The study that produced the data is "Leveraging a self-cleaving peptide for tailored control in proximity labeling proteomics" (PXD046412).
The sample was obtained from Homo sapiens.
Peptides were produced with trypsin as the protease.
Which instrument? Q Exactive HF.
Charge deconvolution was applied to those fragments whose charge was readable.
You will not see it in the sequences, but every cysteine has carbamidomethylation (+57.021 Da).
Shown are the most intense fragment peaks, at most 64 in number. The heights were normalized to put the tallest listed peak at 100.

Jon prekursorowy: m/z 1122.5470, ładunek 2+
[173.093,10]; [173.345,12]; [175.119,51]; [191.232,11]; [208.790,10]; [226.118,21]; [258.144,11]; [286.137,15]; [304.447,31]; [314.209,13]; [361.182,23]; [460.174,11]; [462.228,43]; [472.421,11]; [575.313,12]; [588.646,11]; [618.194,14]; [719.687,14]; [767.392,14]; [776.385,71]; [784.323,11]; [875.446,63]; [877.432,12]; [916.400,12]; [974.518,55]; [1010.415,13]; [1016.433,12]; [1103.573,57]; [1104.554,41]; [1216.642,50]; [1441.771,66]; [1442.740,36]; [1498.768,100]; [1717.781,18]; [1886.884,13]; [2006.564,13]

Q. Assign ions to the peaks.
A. y1 175.119; int PQ 226.118; y3 361.182; y4 462.228; y5 575.313; y7 776.385; y8 875.446; y9 974.518; y10 1103.573; y11 1216.642; y13 1441.771; y14 1498.768

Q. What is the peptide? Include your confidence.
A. GLACLACGPQLEVVNSITGER (90%)

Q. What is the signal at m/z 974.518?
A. It is y9 at m/z 974.518: the last 9 residues (VVNSITGER), charge 1+.

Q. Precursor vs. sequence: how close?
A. The calculated m/z equals 1122.5592; accordingly, the error equals -10.9 ppm.

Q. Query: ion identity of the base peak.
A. m/z 1498.768, ion y14, the last 14 residues (GPQLEVVNSITGER), charge 1+.

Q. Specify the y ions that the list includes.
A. y1, y3, y4, y5, y7, y8, y9, y10, y11, y13 and y14.